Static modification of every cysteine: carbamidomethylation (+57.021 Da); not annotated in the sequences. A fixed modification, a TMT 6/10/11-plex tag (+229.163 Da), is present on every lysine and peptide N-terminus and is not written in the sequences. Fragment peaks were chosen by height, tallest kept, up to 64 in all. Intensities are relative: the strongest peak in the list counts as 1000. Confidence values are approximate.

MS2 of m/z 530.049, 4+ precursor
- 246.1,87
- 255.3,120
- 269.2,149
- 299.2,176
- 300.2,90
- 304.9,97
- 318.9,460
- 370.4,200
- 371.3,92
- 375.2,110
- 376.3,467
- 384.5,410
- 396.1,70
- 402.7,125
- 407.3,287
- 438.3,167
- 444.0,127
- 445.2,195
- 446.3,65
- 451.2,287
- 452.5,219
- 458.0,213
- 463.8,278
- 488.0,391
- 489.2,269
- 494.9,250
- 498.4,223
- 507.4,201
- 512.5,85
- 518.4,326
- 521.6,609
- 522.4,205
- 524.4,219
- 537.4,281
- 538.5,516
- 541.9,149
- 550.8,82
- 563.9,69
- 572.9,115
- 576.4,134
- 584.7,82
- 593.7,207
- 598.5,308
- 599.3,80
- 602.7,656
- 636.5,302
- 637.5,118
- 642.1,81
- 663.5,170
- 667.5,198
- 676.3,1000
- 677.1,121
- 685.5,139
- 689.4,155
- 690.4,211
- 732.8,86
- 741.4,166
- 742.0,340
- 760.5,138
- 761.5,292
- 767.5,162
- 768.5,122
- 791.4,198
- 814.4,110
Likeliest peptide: HAVVMFQTAVGHSFK, 99%
Formula: C92[13C]8H155N23[15N]2O23S
Cleavages seen: 8 of 14
From protein: Lysosome-associated membrane glycoprotein 3 (LAMP3, Q9UQV4)
Organism: Homo sapiens
Residues the ladder does not order: H1-A2, A9-F14
Fragment matches:
- 246.1,87 (none)
- 255.3,120 (none)
- 269.2,149 (none)
- 299.2,176 (none)
- 300.2,90 (none)
- 304.9,97 (none)
- 318.9,460 (b4^2+)
- 370.4,200 (none)
- 371.3,92 (none)
- 375.2,110 (none)
- 376.3,467 (y1)
- 384.5,410 (b5^2+)
- 396.1,70 (y9-H2O^3+)
- 402.7,125 (none)
- 407.3,287 (none)
- 438.3,167 (b2)
- 444.0,127 (none)
- 445.2,195 (none)
- 446.3,65 (none)
- 451.2,287 (none)
- 452.5,219 (none)
- 458.0,213 (b6^2+)
- 463.8,278 (none)
- 488.0,391 (y7^2+)
- 489.2,269 (none)
- 494.9,250 (none)
- 498.4,223 (none)
- 507.4,201 (none)
- 512.5,85 (none)
- 518.4,326 (none)
- 521.6,609 (b7^2+)
- 522.4,205 (none)
- 524.4,219 (none)
- 537.4,281 (b3)
- 538.5,516 (y8^2+)
- 541.9,149 (none)
- 550.8,82 (none)
- 563.9,69 (none)
- 572.9,115 (none)
- 576.4,134 (none)
- 584.7,82 (none)
- 593.7,207 (none)
- 598.5,308 (none)
- 599.3,80 (none)
- 602.7,656 (y9^2+)
- 636.5,302 (b4)
- 637.5,118 (b4 iso1)
- 642.1,81 (none)
- 663.5,170 (none)
- 667.5,198 (none)
- 676.3,1000 (y10^2+)
- 677.1,121 (none)
- 685.5,139 (none)
- 689.4,155 (none)
- 690.4,211 (none)
- 732.8,86 (none)
- 741.4,166 (y11^2+)
- 742.0,340 (none)
- 760.5,138 (none)
- 761.5,292 (none)
- 767.5,162 (b5)
- 768.5,122 (none)
- 791.4,198 (none)
- 814.4,110 (none)

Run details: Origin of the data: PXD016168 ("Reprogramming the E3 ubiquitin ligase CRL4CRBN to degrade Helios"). Sample source (organism): Homo sapiens. Recorded for this sample: run type: fraction series; strain: Jurkat; material: cells; health: T-cell acute lymphoblastic leukemia cell line; time: 4 hours; tmt channels: vehicle (DMSO) x3, ALV1 1 µM, ALV2 1 µM; fraction: 18. Digestion enzyme: trypsin. Acquisition: CID on Orbitrap Fusion Lumos. Low-resolution MS/MS; allow 0.5 m/z on fragment masses.